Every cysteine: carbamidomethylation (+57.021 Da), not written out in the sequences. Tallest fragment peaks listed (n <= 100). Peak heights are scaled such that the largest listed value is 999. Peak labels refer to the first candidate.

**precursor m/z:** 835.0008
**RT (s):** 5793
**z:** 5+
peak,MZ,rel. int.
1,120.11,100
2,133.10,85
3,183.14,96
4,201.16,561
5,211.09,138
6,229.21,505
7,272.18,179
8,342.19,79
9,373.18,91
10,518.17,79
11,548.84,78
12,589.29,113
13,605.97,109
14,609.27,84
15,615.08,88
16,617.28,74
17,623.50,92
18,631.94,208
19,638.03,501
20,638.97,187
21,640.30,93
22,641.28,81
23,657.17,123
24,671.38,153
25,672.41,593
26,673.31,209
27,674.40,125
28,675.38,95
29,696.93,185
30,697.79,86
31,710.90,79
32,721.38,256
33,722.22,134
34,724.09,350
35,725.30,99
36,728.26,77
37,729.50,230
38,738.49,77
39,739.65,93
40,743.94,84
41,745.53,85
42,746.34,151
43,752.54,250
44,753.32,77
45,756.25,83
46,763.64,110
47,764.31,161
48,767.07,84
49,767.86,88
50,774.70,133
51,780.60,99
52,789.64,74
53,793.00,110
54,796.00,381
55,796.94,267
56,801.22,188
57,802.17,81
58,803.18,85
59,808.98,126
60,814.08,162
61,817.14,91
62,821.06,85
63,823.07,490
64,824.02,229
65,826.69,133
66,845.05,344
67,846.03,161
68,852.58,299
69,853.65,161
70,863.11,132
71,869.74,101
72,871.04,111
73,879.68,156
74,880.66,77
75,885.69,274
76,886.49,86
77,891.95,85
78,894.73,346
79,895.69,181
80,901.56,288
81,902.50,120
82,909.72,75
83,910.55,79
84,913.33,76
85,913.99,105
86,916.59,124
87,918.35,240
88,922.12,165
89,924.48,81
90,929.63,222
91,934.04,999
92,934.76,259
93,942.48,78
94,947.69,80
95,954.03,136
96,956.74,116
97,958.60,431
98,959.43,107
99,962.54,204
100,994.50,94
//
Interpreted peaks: 201.16 -> a2+, 229.21 -> b2+, 272.18 -> y2+, 342.19 -> b3+, 373.18 -> y3+, 657.17 -> y5+, 672.41 -> y11-H3PO4++, 738.49 -> y6-H2O+, 756.25 -> y6+, 845.05 -> b16++ or y13++, 894.73 -> b17++, 934.04 -> b18-H2O++
Best hit: EVLPASPRPDQSRPTGVPTPTSVLSCPS(ph)YEEVM(ox)HTPR
Confidence: medium, 75%
Other possibilities: EVLPASPRPDQSRPTGVPTPTSVLSCPSY(ph)EEVM(ox)HTPR (very low, 20%)
Observed mass: 4169.968 Da

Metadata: The peptides result from digestion with trypsin. The fragments were produced by HCD. Fragment masses are of low resolution, good to about 0.5 m/z.